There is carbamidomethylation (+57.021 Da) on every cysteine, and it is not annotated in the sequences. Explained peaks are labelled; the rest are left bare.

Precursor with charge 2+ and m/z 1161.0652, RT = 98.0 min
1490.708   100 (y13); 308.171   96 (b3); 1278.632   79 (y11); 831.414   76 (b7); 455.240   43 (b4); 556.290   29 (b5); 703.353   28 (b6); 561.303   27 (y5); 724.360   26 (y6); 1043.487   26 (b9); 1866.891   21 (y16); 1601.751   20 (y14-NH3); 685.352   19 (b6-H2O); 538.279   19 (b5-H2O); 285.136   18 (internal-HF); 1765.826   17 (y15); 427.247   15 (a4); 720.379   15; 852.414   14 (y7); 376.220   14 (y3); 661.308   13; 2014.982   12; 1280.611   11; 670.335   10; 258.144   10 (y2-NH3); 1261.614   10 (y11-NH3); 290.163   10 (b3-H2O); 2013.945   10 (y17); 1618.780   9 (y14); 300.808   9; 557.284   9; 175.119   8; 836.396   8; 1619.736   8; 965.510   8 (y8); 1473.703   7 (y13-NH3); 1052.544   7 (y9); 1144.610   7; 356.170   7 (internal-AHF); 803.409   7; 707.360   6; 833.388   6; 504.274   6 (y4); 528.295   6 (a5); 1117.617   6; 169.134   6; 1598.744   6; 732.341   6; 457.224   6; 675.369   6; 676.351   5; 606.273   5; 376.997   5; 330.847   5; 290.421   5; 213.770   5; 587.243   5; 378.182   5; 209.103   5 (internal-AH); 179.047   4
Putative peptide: VAHFTFQPDPESLQYGQTQK
Certainty: 0.99
PTMs: none; Calculated mass: 2320.1124 Da; Mass error: +1.5 ppm; Matched intensity: 79%; Bonds covered: 13 of 19; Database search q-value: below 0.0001; Measured neutral mass: 2320.116 Da; Residues the ladder does not order: V1-H3, P8-D9, P10-E11, T18-K20

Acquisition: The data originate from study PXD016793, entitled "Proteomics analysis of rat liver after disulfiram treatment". Sampled organism(s): Rattus norvegicus. Conditions of this sample: strain: Sprague-Dawley; material: liver; treatment: none (standard diet alone); dose: 0 mg/kg body weight; medium: standard diet; time: 12 weeks. Proteins were cut into peptides with trypsin. The measurements used Q Exactive as the mass spectrometer and HCD for fragmentation.